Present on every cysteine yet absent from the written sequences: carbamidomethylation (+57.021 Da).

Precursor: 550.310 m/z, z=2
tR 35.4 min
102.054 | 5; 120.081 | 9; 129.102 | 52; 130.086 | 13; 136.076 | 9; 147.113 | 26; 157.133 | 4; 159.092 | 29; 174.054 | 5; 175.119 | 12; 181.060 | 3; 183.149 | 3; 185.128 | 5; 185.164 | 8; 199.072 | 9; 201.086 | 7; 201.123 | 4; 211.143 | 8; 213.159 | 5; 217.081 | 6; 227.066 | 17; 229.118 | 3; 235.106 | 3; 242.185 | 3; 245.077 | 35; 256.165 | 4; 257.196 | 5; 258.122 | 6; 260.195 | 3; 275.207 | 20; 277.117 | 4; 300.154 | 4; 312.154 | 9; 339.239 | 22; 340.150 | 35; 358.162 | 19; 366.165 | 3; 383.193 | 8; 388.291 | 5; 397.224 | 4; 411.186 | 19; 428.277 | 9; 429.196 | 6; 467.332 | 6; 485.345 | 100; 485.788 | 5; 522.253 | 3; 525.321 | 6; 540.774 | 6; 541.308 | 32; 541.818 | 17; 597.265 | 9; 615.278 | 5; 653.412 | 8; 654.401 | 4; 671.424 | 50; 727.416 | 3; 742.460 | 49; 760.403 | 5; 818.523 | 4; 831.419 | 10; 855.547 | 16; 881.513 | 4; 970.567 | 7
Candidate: EDLAWPLKK [confident]
Monoisotopic mass: 1098.6073 Da
Precursor neutral mass: 1098.605 Da
Assigned peaks:
147.11: y1
275.21: y2
388.29: y3
485.35: y4
671.42: y5
742.46: y6
855.55: y7
428.28: y7++
970.57: y8
485.79: y8++
245.08: b2
358.16: b3
429.20: b4
615.28: b5
129.10: y1-H2O
130.09: y1-NH3
257.20: y2-H2O
467.33: y4-H2O
654.40: y5-NH3
227.07: b2-H2O
340.15: b3-H2O
411.19: b4-H2O
597.27: b5-H2O
102.05: a1
217.08: a2
541.31: parent-H2O++
157.13: int. LA-CO
183.15: int. PL-CO
185.13: int. LA
201.12: int. DL-CO
211.14: int. PL
229.12: int. DL
242.19: int. LK
258.12: int. AW
300.15: int. DLA
339.24: int. PLK
397.22: int. WPL
525.32: int. WPLK
159.09: immonium W

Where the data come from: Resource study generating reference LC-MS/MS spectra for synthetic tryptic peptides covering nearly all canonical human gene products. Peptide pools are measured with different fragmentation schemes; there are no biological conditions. Sample details: run type: standard. Fragmentation: HCD. These are synthetic peptides, not a digest.